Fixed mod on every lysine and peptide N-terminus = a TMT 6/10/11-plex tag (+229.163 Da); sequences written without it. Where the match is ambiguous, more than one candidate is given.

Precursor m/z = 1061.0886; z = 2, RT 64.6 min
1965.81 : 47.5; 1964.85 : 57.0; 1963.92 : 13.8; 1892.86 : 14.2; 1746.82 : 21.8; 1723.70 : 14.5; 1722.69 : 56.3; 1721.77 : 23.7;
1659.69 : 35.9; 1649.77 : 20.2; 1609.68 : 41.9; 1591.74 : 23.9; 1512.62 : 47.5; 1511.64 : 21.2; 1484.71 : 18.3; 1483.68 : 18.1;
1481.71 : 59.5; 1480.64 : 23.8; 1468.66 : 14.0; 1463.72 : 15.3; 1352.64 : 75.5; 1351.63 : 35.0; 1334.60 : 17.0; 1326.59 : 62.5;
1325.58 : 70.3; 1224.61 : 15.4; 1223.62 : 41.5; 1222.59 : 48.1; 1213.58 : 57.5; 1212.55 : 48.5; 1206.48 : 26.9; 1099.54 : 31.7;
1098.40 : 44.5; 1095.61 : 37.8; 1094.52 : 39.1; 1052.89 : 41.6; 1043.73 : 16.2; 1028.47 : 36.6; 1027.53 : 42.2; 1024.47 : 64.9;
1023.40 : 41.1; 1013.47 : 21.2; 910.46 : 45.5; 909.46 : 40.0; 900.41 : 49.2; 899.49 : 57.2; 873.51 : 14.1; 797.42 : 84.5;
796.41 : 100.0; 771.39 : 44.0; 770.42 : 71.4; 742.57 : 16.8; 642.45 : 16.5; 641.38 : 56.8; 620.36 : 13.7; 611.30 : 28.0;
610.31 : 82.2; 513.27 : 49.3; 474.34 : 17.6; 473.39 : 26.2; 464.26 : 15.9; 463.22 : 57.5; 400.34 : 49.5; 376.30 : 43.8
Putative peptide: AVLQEEQANLWFSK
Match confidence: 99%
Modified residues: only the fixed ones
Mass error: -2.1 ppm
Explained intensity: 55%
Protein: pre-rRNA 2'-O-ribose RNA methyltransferase FTSJ3 (FTSJ3, Q8IY81)
Order not shown by the fragments: A1-V2
Assignments:
376.30: y1
463.22: y2
610.31: y3
796.41: y4
909.46: y5
1023.40: y6
1094.52: y7
1222.59: y8
1351.63: y9
1480.64: y10
1721.77: y12
400.34: b2
513.27: b3
641.38: b4
770.42: b5
899.49: b6
1027.53: b7
1098.40: b8
1212.55: b9
1325.58: b10
1511.64: b11
1334.60: y9-17
1463.72: y10-17
1591.74: y11-17
1483.68: a11
464.26: y2 M+1
611.30: y3 M+1
642.45: b4 M+1
771.39: b5 M+1
1099.54: b8 M+1
1223.62: y8 M+1
1326.59: b10 M+1

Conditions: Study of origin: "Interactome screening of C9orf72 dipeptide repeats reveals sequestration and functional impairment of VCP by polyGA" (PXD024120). Sample organism: Homo sapiens. Experimental condition: strain: HEK293T; material: cells; extract: streptavidin pull-down of biotinylated proteins; mixed conditions: BioID2 alone, BioID2-polyGP, -polyGA, -polyPA, -polyGR, -polyPR, pools. Digestion enzyme: trypsin. Spectra from Orbitrap Fusion Lumos, fragmentation method CID. Fragment m/z values are accurate only to about 0.5.